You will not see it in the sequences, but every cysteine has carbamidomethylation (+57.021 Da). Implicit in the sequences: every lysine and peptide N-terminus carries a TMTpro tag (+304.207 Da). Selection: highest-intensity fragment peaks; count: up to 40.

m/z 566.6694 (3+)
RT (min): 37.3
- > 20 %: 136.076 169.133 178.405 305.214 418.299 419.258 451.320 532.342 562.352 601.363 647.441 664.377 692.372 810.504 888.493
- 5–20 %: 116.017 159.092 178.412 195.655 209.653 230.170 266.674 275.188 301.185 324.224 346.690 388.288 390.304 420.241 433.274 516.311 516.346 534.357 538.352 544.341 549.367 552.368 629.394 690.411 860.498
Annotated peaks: immonium Y (136.076) | intact tag (305.214) | y3(2+) (324.224) | a1 (390.304) | b1 (418.299) | y1 (451.320) | y2-H2O (516.346) | b2 (532.342) | y2 (534.357) | y3 (647.441) | a3 (664.377) | b3 (692.372) | y4 (810.504) | a5 (860.498) | b5 (888.493)
Likeliest peptide: INCPVYIT[-18.0106]K (likely)

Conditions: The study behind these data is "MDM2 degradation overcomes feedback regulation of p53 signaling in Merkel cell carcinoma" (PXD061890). Taxonomy: Homo sapiens. Protease used: trypsin. Setup: Orbitrap Fusion Lumos, HCD.